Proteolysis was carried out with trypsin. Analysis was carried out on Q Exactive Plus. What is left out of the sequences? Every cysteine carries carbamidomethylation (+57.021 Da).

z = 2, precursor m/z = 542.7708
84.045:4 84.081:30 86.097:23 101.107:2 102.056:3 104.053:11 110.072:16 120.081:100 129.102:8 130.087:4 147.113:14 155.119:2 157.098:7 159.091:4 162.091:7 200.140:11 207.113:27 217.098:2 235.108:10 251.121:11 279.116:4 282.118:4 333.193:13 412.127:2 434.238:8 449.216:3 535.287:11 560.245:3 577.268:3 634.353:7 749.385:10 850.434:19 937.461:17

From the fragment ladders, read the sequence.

The 2+ precursor at m/z 542.7708 corresponds to a neutral mass of 1083.527 Da.

Beginning at water plus a proton (19.018), read the y ions from the C-terminus:
y1 147.113: +128.095 = K
y2 333.193: +186.080 = W
y3 434.238: +101.045 = T
y4 535.287: +101.049 = T
y5 634.353: +99.066 = V
y6 749.385: +115.032 = D
y7 850.434: +101.049 = T
y8 937.461: +87.027 = S
Final y -> MH+: 147.07 = F

The peptide in the match is FSTDVTTWK, at 1083.524 Da by calculation.

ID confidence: almost certain, 99%
Peak identities:
y1	147.113
y2	333.193
y3	434.238
y4	535.287
y5	634.353
y6	749.385
y7	850.434
y8	937.461
b2	235.108
y1-18	129.102
y1-17	130.087
b2-18	217.098
a2	207.113
imm(K-17)	84.081
imm(K)	101.107
imm(F)	120.081
imm(W)	159.091